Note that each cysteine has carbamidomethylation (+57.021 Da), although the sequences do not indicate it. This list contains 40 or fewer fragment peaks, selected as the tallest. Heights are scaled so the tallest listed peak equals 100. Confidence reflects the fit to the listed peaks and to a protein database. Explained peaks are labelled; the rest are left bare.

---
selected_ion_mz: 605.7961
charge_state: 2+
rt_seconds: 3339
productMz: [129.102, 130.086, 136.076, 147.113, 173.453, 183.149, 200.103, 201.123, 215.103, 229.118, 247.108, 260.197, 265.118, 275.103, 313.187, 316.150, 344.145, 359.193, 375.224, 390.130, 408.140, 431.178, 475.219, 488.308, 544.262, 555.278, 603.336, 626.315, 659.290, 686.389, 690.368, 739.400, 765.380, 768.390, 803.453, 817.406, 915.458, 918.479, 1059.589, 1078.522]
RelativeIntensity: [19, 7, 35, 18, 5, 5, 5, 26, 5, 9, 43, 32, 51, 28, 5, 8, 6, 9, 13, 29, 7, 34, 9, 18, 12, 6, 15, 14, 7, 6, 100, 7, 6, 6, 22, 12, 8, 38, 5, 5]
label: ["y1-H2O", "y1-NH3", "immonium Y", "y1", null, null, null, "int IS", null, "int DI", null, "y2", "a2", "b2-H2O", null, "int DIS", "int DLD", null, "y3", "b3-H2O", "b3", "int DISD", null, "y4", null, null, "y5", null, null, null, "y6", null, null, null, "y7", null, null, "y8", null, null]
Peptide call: EYDISDLDIK
P(correct): 99%
Mods: none | Error: +0.9 ppm | Bonds covered: 8 of 9 | Protein: Isocitrate dehydrogenase [NADP] (icd, A0AA86ANI6) | Location: 511-520 | Protein's organism: Sulfurospirillum multivorans | Measured neutral mass: 1209.578 Da | Stretches of unproven order: E1-Y2

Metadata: The study covers Sulfurospirillum multivorans and Sulfurospirillum cavolei NBRC 109482. Experimental condition: material: cells; extract: crude extract, short SDS gel cleanup. The digesting enzyme was trypsin. Fragment spectra were generated by HCD and measured on Orbitrap Fusion.